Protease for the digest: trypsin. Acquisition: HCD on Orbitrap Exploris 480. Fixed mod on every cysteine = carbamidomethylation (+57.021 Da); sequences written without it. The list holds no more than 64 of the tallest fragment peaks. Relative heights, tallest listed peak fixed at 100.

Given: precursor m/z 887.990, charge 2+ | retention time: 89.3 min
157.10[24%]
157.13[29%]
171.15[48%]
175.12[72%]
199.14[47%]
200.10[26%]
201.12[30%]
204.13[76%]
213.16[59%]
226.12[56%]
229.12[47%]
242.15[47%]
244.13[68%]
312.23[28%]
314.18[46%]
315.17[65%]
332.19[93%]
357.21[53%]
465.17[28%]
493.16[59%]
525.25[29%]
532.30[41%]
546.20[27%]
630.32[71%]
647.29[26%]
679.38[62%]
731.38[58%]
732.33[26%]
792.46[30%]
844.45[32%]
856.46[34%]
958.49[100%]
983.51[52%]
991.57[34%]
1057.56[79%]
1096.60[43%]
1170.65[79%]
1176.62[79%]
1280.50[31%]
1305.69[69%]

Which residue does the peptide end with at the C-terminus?
K = lysine.

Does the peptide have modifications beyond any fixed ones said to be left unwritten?
None.

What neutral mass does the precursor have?
The expression (m/z − 1.00728) × 2 evaluates to 1773.965 Da.

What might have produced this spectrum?
KDLLEANAQIFTVQGK
Match confidence: 99%

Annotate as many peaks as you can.
y2+ 204.13, y3+ 332.19, y5+ 532.30, y6+ 679.38, y7+ 792.46, y9+ 991.57, y11+ 1176.62, y12+ 1305.69, b2+ 244.13, b3+ 357.21, b9+ 983.51, b10+ 1096.60, y3-H2O+ 314.18, y3-NH3+ 315.17, b2-H2O+ 226.12, int(AQ) 200.10, int(TV) 201.12, int(DL) 229.12, int(QI) 242.15